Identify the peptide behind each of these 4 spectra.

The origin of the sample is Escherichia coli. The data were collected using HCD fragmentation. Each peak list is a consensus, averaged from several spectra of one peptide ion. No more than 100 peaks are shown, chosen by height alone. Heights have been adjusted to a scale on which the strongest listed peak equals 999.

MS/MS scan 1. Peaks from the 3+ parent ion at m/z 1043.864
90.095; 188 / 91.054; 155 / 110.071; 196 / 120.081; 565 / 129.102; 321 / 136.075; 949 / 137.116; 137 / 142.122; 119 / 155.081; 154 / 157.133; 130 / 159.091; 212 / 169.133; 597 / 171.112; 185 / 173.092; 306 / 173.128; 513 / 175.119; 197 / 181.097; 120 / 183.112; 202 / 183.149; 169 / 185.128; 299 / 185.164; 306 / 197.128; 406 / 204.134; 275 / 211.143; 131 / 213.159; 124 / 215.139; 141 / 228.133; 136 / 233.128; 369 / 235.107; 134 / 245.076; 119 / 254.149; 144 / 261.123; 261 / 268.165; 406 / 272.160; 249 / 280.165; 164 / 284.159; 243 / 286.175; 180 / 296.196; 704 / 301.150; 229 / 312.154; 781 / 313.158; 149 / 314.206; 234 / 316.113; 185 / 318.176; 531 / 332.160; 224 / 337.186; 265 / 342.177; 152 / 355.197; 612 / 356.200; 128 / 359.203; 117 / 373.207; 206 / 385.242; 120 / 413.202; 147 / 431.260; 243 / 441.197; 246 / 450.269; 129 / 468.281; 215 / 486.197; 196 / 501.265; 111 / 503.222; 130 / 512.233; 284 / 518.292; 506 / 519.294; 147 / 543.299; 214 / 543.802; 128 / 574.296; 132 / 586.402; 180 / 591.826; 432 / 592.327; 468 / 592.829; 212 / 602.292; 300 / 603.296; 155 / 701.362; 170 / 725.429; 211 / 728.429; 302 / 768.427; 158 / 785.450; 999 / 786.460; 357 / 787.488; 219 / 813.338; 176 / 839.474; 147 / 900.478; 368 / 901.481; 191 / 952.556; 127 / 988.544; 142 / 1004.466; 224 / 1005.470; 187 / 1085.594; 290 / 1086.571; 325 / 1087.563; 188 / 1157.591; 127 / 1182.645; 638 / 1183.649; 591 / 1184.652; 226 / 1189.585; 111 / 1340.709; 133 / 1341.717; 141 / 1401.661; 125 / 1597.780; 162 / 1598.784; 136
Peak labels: 120.081 is immonium F, 129.102 is y1-H2O, 159.091 is immonium W, 204.134 is y2, 254.149 is internal SLA-H2O, 268.165 is internal GPL, 272.160 is internal SLA, 286.175 is internal LAT, 296.196 is internal LSL-H2O, 301.150 is y3-NH3, 312.154 is internal PVD, 313.158 is internal PVD M+1, 314.206 is internal LSL, 316.113 is internal DEA, 318.176 is y3, 355.197 is internal GPLS, 356.200 is internal GPLS M+1, 373.207 is internal SLAT, 385.242 is internal LSLA, 413.202 is internal TPVD, 431.260 is y4, 441.197 is internal PVDE, 501.265 is y5-NH3, 512.233 is internal PVDEA, 518.292 is y5, 519.294 is y5 M+1, 728.429 is y7, 768.427 is y8-NH3, 785.450 is y8, 786.460 is y8 M+1, 900.478 is y9, 901.481 is y9 M+1, 1157.591 is y11, 1401.661 is y13, 1597.780 is y15, 1598.784 is y15 M+1
Assignment: R[Propionamide]LDFGGC[Propionamide]RLSLATPVDEAWDGPLSLNGK
Confidence: 0.90
Alternative assignments: none found
Order not shown by the fragments: R1-T13, P14-V15, D16-E17, A18-W19, P22-L23, G27-K28

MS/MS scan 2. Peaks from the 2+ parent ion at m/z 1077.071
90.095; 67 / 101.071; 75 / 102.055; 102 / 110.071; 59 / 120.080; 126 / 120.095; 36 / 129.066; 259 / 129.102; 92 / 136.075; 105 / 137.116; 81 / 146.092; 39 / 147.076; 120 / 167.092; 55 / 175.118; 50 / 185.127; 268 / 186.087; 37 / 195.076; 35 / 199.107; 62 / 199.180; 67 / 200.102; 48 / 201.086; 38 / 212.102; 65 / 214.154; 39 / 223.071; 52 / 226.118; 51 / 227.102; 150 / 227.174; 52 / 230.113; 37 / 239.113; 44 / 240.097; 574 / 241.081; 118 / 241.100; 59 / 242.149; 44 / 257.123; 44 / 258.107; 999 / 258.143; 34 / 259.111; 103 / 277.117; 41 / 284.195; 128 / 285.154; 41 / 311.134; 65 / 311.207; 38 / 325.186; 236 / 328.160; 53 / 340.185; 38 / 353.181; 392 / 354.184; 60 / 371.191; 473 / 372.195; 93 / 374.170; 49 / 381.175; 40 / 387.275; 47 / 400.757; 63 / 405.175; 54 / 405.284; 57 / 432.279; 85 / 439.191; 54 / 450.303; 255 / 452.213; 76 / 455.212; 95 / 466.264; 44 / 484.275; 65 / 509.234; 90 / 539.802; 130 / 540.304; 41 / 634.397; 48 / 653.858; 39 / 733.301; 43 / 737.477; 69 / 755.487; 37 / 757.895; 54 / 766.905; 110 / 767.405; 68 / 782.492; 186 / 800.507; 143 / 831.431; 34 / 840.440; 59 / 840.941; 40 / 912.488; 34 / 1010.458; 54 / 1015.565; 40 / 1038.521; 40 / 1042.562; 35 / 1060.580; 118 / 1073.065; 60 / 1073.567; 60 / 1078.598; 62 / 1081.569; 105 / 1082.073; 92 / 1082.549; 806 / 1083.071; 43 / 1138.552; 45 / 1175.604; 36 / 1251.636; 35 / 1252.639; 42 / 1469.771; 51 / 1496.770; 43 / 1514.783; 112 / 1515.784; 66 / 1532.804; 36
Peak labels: 101.071 is immonium Q, 102.055 is a1, 120.080 is immonium F, 136.075 is immonium Y, 175.118 is y1, 230.113 is a2, 240.097 is b2-H2O, 241.081 is b2-NH3, 241.100 is b2-H2O M+1, 258.107 is b2, 259.111 is b2 M+1, 340.185 is internal PEI, 353.181 is b3-H2O, 354.184 is b3-H2O M+1, 371.191 is b3, 372.195 is b3 M+1, 374.170 is internal FPE, 455.212 is internal PEID, 466.264 is b4-H2O, 484.275 is b4, 733.301 is internal PEIDYD, 840.440 is b7-NH3
Assignment: EQIIFPEIDYDK[Label:13C(6)15N(2)]VDR[Label:13C(6)15N(4)]VR
Confidence: 0.90
Alternative assignments: none found
Order not shown by the fragments: E1-Q2, F5-V16

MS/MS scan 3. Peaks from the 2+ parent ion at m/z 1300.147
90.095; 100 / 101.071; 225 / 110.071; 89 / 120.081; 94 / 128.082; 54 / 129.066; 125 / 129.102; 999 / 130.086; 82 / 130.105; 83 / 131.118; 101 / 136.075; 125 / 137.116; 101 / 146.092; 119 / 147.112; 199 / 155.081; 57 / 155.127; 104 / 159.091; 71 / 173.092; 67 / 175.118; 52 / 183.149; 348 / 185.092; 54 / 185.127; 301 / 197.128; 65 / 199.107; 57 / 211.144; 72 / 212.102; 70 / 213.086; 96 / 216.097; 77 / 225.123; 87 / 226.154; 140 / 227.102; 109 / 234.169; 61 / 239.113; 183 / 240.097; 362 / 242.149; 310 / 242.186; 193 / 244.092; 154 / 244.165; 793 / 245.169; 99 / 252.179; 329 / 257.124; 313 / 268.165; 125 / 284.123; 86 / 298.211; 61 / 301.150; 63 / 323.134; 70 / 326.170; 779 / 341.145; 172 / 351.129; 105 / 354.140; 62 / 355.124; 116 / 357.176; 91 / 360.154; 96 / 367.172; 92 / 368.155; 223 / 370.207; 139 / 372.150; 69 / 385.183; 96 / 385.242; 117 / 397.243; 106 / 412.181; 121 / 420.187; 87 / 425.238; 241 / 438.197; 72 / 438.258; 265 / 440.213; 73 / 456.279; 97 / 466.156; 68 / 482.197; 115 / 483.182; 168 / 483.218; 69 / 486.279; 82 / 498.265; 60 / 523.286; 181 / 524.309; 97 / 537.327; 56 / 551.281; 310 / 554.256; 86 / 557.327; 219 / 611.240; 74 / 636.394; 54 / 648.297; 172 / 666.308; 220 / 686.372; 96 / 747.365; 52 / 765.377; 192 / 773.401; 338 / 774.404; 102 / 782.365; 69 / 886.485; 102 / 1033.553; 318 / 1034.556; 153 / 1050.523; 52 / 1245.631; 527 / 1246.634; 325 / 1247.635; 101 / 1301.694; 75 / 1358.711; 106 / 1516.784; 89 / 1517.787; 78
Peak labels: 101.071 is immonium Q, 120.081 is immonium F, 185.127 is y1, 225.123 is b2-NH3, 242.149 is b2, 298.211 is y2, 326.170 is internal LPD, 357.176 is internal QDI, 360.154 is internal PDF, 370.207 is b3, 372.150 is internal QQD, 385.183 is internal QQQ, 385.242 is y3, 456.279 is y4, 498.265 is b4, 557.327 is y5, 686.372 is y6, 773.401 is y7, 774.404 is y7 M+1, 886.485 is y8, 1033.553 is y9, 1034.556 is y9 M+1, 1245.631 is y11, 1246.634 is y11 M+1, 1247.635 is y11 M+2, 1358.711 is y12, 1516.784 is y14, 1517.787 is y14 M+1
Assignment: IQQQQDIDNGTLPDFISETASIR[Label:13C(6)15N(4)]
Confidence: 0.99
Alternative assignments: none found
Order not shown by the fragments: I1-Q2, Q5-N9, G10-T11, P13-D14

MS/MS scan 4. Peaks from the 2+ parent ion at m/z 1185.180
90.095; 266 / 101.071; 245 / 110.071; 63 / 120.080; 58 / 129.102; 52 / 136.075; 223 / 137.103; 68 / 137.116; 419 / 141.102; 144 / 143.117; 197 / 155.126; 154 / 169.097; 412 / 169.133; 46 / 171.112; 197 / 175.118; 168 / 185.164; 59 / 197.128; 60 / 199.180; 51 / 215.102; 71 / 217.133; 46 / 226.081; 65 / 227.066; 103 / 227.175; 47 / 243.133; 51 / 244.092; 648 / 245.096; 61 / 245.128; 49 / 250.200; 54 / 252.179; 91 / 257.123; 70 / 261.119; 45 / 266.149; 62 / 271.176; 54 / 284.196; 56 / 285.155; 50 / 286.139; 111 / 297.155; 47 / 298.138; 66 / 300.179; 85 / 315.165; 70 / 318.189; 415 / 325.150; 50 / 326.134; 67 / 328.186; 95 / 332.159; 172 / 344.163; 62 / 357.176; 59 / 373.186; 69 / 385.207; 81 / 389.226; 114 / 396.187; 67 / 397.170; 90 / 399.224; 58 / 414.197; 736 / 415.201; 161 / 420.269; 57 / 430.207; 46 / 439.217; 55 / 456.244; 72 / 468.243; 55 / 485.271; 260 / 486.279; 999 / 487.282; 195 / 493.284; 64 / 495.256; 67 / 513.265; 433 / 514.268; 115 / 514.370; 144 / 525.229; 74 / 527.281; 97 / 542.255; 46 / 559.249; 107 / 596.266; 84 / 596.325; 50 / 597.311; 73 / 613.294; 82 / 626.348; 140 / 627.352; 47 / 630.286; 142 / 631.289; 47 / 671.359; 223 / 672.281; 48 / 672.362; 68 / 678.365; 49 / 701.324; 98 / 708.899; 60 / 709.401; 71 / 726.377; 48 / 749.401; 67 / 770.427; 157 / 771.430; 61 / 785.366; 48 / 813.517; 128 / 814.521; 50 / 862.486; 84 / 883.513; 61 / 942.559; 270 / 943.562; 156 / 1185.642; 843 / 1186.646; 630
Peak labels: 101.071 is immonium Q, 136.075 is immonium Y, 137.116 is y1-H2O, 143.117 is a2, 155.126 is y1, 171.112 is b2, 257.123 is internal NAA, 271.176 is a3, 284.196 is internal AIV, 285.155 is internal VGQ, 297.155 is internal QPA, 300.179 is y2-H2O, 318.189 is y2, 328.186 is internal DVI, 332.159 is internal PAY, 389.226 is y3, 396.187 is b4-H2O, 397.170 is b4-NH3, 414.197 is b4, 415.201 is b4 M+1, 456.244 is internal QDVI, 485.271 is a5, 486.279 is y4, 487.282 is y4 M+1, 495.256 is b5-H2O, 513.265 is b5, 514.268 is b5 M+1, 597.311 is y5-NH3, 626.348 is b6, 627.352 is b6 M+1, 671.359 is y6, 672.362 is y6 M+1, 770.427 is y7, 771.430 is y7 M+1, 883.513 is y8
Assignment: AVQDVILK[Label:13C(6)15N(2)]NGALNAAIVGQPAYK[Label:13C(6)15N(2)]
Confidence: 0.99
Alternative assignments: none found
Order not shown by the fragments: A1-V2, Q3-D4, L7-A15, G18-Q19